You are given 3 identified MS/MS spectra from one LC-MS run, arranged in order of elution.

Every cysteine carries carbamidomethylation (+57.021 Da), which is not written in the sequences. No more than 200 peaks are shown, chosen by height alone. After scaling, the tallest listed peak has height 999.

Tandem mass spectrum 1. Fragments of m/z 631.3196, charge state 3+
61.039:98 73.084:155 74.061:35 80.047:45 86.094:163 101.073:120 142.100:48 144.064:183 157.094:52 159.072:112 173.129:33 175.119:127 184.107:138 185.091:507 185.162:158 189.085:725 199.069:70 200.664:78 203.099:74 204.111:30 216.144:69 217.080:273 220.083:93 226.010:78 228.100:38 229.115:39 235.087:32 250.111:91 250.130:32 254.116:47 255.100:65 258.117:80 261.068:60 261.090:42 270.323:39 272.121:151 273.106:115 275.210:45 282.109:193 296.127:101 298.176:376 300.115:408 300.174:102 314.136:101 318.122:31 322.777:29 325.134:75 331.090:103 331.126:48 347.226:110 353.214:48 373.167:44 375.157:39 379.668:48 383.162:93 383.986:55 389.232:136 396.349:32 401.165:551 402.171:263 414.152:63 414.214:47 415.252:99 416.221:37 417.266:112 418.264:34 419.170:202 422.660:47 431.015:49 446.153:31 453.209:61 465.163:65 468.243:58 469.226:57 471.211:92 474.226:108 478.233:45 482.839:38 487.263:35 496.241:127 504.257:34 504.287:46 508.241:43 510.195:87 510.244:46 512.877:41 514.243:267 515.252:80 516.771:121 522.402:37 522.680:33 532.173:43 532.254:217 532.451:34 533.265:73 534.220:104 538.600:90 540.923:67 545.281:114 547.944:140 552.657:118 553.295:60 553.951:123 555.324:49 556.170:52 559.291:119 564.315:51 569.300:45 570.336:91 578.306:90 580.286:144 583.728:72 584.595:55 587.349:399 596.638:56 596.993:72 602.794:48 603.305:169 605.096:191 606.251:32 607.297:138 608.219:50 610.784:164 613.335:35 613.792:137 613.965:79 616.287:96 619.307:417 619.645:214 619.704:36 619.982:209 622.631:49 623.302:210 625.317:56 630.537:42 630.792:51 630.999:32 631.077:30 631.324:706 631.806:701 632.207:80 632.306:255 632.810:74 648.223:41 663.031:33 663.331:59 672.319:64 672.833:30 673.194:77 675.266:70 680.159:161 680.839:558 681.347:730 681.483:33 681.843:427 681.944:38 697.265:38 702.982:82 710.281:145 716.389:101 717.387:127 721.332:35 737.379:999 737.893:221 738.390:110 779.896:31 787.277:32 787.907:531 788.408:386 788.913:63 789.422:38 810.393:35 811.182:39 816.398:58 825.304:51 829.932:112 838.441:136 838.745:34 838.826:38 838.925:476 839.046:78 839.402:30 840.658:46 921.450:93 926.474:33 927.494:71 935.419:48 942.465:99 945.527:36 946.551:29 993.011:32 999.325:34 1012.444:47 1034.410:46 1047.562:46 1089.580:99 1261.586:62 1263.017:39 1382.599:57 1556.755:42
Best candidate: DTTTIVGDGSTQEAVNKR (0.90)
Formula: C76H130N24O32
Share of listed intensity explained: 38%
Observed mass: 1890.937 Da
Fragment matches:
m/z 737.38: y14²⁺
m/z 681.35: y13²⁺ 13C
m/z 189.09: a2
m/z 680.84: y13²⁺
m/z 401.17: b4-H2O
m/z 787.91: y15²⁺
m/z 681.84: y13²⁺ 13C2
m/z 300.12: b3-H2O
m/z 587.35: y5
m/z 788.41: y15²⁺ 13C
m/z 217.08: b2
m/z 514.24: b5-H2O
m/z 402.17: b4-H2O 13C
m/z 532.25: b5
m/z 419.17: b4
m/z 86.09: Imm-L/I
m/z 272.12: internal VGD
m/z 838.44: y16²⁺
m/z 175.12: y1
m/z 516.77: y9²⁺
m/z 559.29: y16³⁺
m/z 545.28: y10²⁺
m/z 829.93: y16-NH3²⁺
m/z 716.39: y6
m/z 1089.58: y10
m/z 415.25: internal TTIV
m/z 570.34: y5-NH3
m/z 515.25: b5-H2O 13C
m/z 927.49: y8-H2O
m/z 199.07: b2-H2O
m/z 672.32: y13-NH3²⁺
m/z 788.91: y15²⁺ 13C2
m/z 1261.59: y12
m/z 625.32: parent-H2O³⁺
m/z 602.79: y11²⁺
m/z 414.21: y7-NH3²⁺
m/z 318.12: b3

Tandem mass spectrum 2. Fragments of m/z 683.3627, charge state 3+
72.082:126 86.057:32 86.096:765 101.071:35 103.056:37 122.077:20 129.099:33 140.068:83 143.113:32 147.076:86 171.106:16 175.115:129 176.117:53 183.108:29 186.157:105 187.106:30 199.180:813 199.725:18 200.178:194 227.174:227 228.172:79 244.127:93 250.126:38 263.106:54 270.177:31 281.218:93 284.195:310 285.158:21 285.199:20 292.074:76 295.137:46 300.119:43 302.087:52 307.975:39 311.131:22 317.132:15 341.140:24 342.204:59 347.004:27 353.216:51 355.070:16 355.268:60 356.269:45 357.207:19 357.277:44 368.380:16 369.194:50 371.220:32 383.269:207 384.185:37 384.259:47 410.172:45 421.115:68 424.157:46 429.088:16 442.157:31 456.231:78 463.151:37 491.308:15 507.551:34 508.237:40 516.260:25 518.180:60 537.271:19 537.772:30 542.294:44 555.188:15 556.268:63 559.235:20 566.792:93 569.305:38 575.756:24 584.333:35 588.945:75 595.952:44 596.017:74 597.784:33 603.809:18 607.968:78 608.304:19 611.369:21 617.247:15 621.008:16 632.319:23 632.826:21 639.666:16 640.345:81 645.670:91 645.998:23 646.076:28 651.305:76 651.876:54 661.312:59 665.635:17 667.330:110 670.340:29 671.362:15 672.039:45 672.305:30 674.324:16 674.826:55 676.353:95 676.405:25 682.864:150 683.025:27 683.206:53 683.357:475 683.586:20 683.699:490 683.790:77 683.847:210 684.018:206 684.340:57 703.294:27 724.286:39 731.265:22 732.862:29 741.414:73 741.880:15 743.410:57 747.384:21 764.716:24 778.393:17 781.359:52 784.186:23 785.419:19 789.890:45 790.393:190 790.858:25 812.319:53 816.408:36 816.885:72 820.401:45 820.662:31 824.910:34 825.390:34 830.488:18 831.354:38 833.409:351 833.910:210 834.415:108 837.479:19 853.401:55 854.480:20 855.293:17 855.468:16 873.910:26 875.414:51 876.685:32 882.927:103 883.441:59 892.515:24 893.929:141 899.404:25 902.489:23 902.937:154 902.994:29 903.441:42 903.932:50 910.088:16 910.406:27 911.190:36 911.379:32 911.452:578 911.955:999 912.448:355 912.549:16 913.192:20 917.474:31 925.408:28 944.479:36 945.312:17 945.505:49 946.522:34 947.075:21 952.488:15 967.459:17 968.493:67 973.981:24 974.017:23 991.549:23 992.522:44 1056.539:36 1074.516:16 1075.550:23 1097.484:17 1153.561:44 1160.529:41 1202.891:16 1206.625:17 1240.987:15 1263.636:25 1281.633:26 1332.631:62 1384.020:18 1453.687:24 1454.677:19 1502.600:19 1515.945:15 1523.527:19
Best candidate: IIGVSNNSGSQHLATLSGHR (0.90)
Formula: C85H142N30O29
Share of listed intensity explained: 46%
Observed mass: 2047.066 Da
Fragment matches:
m/z 911.96: y18²⁺ 13C
m/z 199.18: a2
m/z 86.10: Imm-L/I
m/z 911.45: y18²⁺
m/z 683.36: parent³⁺
m/z 833.41: y16²⁺
m/z 284.20: b3
m/z 227.17: b2
m/z 833.91: y16²⁺ 13C
m/z 383.27: b4
m/z 902.94: y18-NH3²⁺
m/z 72.08: Imm-V
m/z 667.33: y13-NH3²⁺
m/z 834.42: y16²⁺ 13C2
m/z 882.93: y17²⁺
m/z 244.13: internal GVS
m/z 456.23: y4
m/z 607.97: y18³⁺
m/z 741.41: y7
m/z 355.27: a4
m/z 369.19: y3
m/z 789.89: y15²⁺
m/z 903.44: y18-NH3²⁺ 13C
m/z 569.31: y5
m/z 584.33: b6
m/z 101.07: Imm-Q
m/z 597.78: b12²⁺
m/z 187.11: internal VS
m/z 732.86: y14²⁺
m/z 1263.64: y12
m/z 632.32: y12²⁺
m/z 991.55: y9
m/z 632.83: y12²⁺ 13C
m/z 285.16: y5²⁺
m/z 854.48: y8
m/z 285.20: b3 13C
m/z 785.42: b8
m/z 608.30: y18³⁺ 13C
m/z 603.81: y11²⁺
m/z 1206.63: y11

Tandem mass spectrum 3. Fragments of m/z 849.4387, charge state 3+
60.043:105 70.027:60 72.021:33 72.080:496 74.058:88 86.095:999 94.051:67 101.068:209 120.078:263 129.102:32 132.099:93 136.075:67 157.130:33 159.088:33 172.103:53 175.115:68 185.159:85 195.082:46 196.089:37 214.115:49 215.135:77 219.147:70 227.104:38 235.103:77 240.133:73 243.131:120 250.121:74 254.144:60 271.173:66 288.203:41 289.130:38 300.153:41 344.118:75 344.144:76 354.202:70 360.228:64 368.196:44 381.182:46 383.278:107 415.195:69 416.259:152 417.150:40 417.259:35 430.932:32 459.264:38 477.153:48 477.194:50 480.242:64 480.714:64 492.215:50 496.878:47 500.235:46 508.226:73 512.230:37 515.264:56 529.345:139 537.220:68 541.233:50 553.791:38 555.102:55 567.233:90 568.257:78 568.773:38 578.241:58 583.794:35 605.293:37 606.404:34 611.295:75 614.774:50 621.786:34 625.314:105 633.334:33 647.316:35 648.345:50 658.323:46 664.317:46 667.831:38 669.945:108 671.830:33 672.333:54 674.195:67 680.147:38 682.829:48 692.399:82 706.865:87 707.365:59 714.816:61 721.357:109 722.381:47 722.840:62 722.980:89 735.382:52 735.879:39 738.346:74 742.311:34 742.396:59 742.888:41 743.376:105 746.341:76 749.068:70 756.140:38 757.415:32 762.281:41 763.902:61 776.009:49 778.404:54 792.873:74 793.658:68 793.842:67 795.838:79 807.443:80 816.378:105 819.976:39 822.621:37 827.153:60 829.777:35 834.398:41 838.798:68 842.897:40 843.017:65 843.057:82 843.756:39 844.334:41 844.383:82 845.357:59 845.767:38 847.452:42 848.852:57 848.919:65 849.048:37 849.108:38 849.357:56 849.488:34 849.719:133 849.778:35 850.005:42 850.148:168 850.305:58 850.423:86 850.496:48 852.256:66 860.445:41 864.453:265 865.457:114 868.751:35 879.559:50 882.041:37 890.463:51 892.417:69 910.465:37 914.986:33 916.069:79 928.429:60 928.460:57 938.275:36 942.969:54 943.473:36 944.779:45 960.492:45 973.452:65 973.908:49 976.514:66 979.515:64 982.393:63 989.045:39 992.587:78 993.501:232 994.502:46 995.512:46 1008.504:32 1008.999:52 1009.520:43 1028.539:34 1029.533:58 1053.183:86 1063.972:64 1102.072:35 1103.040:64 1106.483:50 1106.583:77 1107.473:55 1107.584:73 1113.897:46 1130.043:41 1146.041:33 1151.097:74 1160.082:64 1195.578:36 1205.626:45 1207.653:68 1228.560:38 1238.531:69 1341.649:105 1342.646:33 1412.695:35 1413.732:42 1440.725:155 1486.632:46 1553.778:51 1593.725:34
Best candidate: LDDFVAGHPELFVIEGDYIQLR (0.90)
Formula: C118H176N28O35
Share of listed intensity explained: 30%
Observed mass: 2545.294 Da
Fragment matches:
m/z 86.10: Imm-L/I
m/z 72.08: Imm-V
m/z 864.45: y7
m/z 120.08: Imm-F
m/z 993.50: y8
m/z 1440.73: b13
m/z 416.26: y3
m/z 529.35: y4
m/z 865.46: y7 13C
m/z 1341.65: b12
m/z 692.40: y5
m/z 807.44: y6
m/z 1106.58: y9
m/z 344.14: b3
m/z 1151.10: y20-NH3²⁺
m/z 1107.58: y9 13C
m/z 136.08: Imm-Y
m/z 271.17: y2-NH3
m/z 360.23: internal LFV
m/z 1553.78: b14
m/z 477.19: internal DDFV
m/z 995.51: y8 13C2
m/z 994.50: y8 13C
m/z 288.20: y2
m/z 300.15: internal IEG
m/z 1130.04: b20²⁺
m/z 843.76: parent-NH3³⁺
m/z 553.79: y9²⁺
m/z 1102.07: y19²⁺
m/z 417.26: y3 13C
m/z 1028.54: y18²⁺
m/z 1342.65: b12 13C
m/z 914.99: y15²⁺

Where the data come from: The sample was taken from Morus alba. The sample: material: suspension culture cells; extract: total protein, phenol extraction, tryptic digest. The digesting enzyme was trypsin. Spectra were acquired by CID fragmentation; the instrument was 6550 iFunnel Q-TOF LC/MS.